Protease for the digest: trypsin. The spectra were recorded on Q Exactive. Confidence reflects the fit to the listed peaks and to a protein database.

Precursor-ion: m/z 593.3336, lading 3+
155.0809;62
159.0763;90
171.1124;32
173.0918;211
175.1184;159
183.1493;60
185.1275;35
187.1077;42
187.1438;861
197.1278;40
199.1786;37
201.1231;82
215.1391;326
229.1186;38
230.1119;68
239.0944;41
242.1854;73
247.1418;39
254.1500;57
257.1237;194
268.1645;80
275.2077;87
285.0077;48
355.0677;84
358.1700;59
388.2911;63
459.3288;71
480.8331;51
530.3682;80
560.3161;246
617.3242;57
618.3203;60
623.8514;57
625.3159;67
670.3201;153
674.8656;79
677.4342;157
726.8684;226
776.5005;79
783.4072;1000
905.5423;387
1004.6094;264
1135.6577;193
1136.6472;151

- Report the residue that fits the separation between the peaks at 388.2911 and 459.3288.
  The interval measures 71.0377 and matches alanine (A), residue mass 71.0371.

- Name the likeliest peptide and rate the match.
  ATLTGAQMVEVFAALKK (99%)

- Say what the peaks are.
  905.5423 [y8] | 1004.6094 [y9] | 173.0918 [b2] | 257.1237 [int. GAQ] | 1135.6577 [y10] | 677.4342 [y6] | 275.2077 [y2] | 530.3682 [y5] | 268.1645 [b3-H2O] | 776.5005 [y7] | 459.3288 [y4] | 230.1119 [int. TGA] | 388.2911 [y3] | 155.0809 [b2-H2O] | 358.1700 [int. TGAQ] | 623.8514 [y11-NH3^2+]

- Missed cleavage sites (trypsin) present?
  Missed sites: 1, after K16.

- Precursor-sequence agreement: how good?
  The deviation from the calculated m/z of 593.3342 is -1.0 ppm.

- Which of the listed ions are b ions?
  b2.